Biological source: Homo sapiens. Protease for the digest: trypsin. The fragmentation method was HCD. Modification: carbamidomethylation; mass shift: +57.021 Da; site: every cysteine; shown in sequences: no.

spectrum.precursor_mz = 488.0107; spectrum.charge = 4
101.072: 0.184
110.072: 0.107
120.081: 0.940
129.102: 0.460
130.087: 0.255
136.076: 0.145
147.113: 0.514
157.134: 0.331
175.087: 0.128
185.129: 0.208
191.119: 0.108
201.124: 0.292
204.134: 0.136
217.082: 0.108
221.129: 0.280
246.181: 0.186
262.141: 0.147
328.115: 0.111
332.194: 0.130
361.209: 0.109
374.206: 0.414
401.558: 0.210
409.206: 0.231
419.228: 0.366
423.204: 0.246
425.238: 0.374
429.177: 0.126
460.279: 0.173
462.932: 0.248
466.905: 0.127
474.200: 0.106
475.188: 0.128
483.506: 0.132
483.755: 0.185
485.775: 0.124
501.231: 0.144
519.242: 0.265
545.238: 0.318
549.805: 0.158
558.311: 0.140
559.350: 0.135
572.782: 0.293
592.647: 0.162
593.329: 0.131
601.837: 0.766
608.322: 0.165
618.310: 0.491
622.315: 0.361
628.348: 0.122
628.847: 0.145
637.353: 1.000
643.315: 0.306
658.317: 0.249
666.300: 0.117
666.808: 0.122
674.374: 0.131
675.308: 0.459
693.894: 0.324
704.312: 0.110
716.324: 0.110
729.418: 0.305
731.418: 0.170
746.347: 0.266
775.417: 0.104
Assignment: QDTFALASQQKAARAQSK
Estimated probability: 90%
Chemical formula: C82H137N27O28 | Theoretical neutral mass: 1948.0126 Da | Error: +0.5 ppm | Intensity explained: 52% | Backbone bonds with an ion: 6 of 17 | Protein's organism: Homo sapiens
Ions assigned:
m/z 637.353: y12++
m/z 120.081: Imm-F
m/z 601.837: y11++
m/z 147.113: y1
m/z 129.102: y1-H2O
m/z 425.238: y12+++
m/z 157.134: int(AL-CO)
m/z 693.894: y13++
m/z 545.238: b5-H2O
m/z 729.418: y14++
m/z 130.087: y1-NH3
m/z 658.317: b6-H2O
m/z 462.932: y13+++
m/z 401.558: y11+++
m/z 185.129: int(AL)
m/z 483.755: prec-NH3++++
m/z 101.072: a1
m/z 731.418: y7
m/z 549.805: y10-NH3++
m/z 628.847: y12-H2O++ isotope
m/z 483.506: prec-H2O++++
m/z 475.188: b4-NH3
m/z 485.775: y9-NH3++
m/z 628.348: y12-H2O++
m/z 328.115: b3-NH3
m/z 217.082: int(DT)
m/z 474.200: b4-H2O